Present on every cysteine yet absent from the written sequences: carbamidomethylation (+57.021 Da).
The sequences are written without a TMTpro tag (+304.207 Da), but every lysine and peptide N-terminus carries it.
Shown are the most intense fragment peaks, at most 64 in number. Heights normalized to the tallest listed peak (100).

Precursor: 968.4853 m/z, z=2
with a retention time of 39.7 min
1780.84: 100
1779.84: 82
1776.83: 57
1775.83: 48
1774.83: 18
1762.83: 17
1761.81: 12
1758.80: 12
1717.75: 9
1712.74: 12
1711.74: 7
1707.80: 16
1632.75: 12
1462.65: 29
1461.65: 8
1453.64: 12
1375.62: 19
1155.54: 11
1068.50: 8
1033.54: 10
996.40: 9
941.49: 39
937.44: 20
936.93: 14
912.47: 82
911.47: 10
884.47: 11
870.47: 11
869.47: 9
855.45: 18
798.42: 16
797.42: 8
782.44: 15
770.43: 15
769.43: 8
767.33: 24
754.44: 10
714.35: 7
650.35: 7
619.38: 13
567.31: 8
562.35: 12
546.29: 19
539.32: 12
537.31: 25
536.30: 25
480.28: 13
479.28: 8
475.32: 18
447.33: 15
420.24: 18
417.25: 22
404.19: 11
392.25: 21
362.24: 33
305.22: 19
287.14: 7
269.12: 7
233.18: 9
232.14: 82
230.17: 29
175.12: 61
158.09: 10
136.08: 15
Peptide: GISGYSYTQEELER (99%)
PTMs: only the fixed ones | Formula: C78[13C]7H131N19[15N]2O30 | Matched intensity: 21% | Backbone bonds with an ion: 9 of 13 | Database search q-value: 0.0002 | Protein's organism: Homo sapiens | Neutral mass: 1934.956 Da | Order not fixed by the main ion series: Y7-E10, L12-E13
Peaks accounted for: 175.12 = y1+ +R | 417.25 = y3+ +LE | 546.29 = y4+ +E | 1461.65 = y12+ | 362.24 = b1+ +G | 475.32 = b2+ +I | 562.35 = b3+ +S | 619.38 = b4+ +G | 782.44 = b5+ +Y | 869.47 = b6+ +S | 158.09 = y1-NH3+ | 287.14 = y2-NH3+ | 447.33 = a2+ | 754.44 = a5+ | 136.08 = immonium Y | 305.22 = whole tag

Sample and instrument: The sample analysed here came from Homo sapiens. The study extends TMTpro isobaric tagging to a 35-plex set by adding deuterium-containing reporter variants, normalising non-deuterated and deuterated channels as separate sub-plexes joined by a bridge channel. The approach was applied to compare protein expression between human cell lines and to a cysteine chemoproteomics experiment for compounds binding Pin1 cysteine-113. Experimental condition: material: cells. The proteins were cleaved with trypsin. The experiment used HCD for fragmentation.